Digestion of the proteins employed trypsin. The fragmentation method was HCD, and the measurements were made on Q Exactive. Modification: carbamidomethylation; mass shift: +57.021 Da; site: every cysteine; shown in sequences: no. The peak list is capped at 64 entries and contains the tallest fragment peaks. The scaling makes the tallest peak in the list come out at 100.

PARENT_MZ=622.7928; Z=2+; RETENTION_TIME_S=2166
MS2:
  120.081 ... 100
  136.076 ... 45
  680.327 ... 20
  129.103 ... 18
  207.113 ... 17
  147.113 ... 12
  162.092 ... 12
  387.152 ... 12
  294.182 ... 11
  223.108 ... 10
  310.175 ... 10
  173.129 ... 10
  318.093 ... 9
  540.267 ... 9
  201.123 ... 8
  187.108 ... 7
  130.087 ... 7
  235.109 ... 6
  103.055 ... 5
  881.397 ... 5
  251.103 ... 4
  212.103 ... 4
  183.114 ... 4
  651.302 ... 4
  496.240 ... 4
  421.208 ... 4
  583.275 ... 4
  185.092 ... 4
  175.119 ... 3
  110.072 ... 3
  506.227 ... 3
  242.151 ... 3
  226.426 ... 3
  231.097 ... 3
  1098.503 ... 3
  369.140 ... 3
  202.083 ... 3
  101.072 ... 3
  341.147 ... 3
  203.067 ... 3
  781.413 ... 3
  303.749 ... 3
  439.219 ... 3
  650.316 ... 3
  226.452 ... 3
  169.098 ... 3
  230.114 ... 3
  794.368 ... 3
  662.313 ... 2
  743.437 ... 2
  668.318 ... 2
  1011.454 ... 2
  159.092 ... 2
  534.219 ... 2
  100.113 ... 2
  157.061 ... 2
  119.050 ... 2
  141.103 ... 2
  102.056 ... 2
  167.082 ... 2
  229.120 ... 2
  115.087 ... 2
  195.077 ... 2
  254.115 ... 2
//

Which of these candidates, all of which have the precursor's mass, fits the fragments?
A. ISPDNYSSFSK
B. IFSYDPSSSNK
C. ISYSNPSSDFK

Option C, ISYSNPSSDFK.

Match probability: 99%
Explained peaks:
| m/z | ion |
|---|---|
| 147.113 | y1 +K |
| 294.182 | y2 +F |
| 496.240 | y4 +SD |
| 583.275 | y5 +S |
| 680.327 | y6 +P |
| 794.368 | y7 +N |
| 881.397 | y8 +S |
| 201.123 | b2 +IS |
| 662.313 | b6 |
| 129.103 | y1-H2O |
| 130.087 | y1-NH3 |
| 183.114 | b2-H2O |
| 173.129 | a2 |
| 167.082 | internal PS-H2O |
| 185.092 | internal PS |
| 202.083 | internal SN |
| 203.067 | internal SD |
| 212.103 | internal NP |
| 223.108 | internal SY-CO |
| 251.103 | internal SY |
| 387.152 | internal PSSD |
| 534.219 | internal PSSDF |
| 120.081 | imm F |
| 136.076 | imm Y |